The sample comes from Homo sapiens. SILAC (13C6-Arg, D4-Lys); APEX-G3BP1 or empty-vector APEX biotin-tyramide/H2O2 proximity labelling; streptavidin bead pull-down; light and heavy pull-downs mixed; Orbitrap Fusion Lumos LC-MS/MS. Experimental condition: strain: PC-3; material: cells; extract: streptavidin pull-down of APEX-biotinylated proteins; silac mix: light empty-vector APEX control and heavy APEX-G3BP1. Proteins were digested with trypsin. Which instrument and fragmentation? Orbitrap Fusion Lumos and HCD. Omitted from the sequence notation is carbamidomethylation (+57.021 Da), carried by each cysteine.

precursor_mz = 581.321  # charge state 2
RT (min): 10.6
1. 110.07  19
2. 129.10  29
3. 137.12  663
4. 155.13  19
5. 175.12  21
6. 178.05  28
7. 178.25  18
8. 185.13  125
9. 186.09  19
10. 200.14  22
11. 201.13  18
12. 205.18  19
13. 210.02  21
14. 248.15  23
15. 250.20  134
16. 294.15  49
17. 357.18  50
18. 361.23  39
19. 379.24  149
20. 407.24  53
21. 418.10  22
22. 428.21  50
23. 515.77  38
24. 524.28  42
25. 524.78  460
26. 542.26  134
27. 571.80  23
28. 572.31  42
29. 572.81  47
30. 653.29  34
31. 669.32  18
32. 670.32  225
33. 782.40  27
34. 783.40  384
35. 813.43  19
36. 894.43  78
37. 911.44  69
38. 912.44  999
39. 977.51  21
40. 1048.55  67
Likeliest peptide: IK(+8)ELQNAGDR(+10) (confidence 99%)
Formula: C35[13C]12H82N10[15N]6O17 | Matched intensity: 71% | Bond coverage: 8 of 9 | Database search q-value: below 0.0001 | Taxon: Homo sapiens | Observed mass: 1160.627 Da | Stretches of unproven order: G8-D9
Interpreted peaks: y1 at 185.13; NA internal at 186.09; b2 at 250.20; y3 at 357.18; b3-H2O at 361.23; b3 at 379.24; y4 at 428.21; y9-H2O²⁺ at 515.77; y9²⁺ at 524.78; y5 at 542.26; p-NH3²⁺ at 572.81; y6-NH3 at 653.29; y6 at 670.32; y7 at 783.40; y8-H2O at 894.43; y8 at 912.44; b9 at 977.51; y9 at 1048.55